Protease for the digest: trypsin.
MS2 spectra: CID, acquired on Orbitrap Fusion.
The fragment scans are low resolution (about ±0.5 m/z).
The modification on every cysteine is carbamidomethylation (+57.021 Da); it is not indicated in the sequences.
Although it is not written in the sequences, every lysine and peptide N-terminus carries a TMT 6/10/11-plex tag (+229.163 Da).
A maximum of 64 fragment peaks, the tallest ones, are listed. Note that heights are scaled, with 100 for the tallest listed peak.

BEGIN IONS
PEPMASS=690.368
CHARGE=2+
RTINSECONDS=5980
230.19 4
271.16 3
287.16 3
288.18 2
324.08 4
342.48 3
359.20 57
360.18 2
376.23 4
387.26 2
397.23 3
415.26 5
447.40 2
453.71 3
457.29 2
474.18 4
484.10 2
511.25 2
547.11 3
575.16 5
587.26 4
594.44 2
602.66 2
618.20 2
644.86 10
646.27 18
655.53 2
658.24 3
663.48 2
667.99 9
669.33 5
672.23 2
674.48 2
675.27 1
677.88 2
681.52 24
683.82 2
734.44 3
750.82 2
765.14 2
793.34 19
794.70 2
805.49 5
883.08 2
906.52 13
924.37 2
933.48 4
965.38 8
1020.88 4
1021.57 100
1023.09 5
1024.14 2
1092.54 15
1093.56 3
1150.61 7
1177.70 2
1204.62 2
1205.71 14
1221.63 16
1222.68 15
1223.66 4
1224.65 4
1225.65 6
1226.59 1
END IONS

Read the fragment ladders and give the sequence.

In neutral form, the 2+ precursor at m/z 690.368 has a mass of 1378.721 Da.

Starting from water plus a proton (19.018), the y series reads from the C-terminus:
y(n) 359.20: +340.18 = a stretch of undetermined residues
y(n) 474.18: +114.98 = D
y(n) 587.26: +113.08 = L/I
y(n) 734.44: +147.18 = F
y(n) 805.49: +71.05 = A
y(n) 965.38: +159.89 = C(+57.02)
Going from the last y ion to the whole peptide (MH+): 414.35 = a gap (could be A + N, or G + Q, after taking off the terminal +229.16, in either order)

b series, reading in from the N-terminus, initial value a proton (1.007):
b1 287.16: +286.15 = G with the terminal +229.16
b2 415.26: +128.10 = Q
b3 575.16: +159.90 = C(+57.02)
b4 646.27: +71.11 = A
b5 793.34: +147.07 = F
b6 906.52: +113.18 = L/I
b7 1021.57: +115.05 = D
b8 1092.54: +70.97 = A
b9 1205.71: +113.17 = L/I
Difference between MH+ less water and the last b ion: 156.01 = R

The matching peptide is GQCAFLDALR; 1378.723 Da is its calculated mass. Caveat: nothing in these steps tells L from I.

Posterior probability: 99%
Peaks accounted for:
ion	m/z
y2-NH3	271.16
b1	287.16
y3	359.20
y3 M+1	360.18
a2	387.26
b2-H2O	397.23
b2	415.26
y4-NH3	457.29
y4	474.18
b3	575.16
y5	587.26
a4	618.20
b4	646.27
prec-H2O²⁺	681.52
y6	734.44
b5	793.34
y7	805.49
b6	906.52
y8	965.38
b7	1021.57
b8	1092.54
b9	1205.71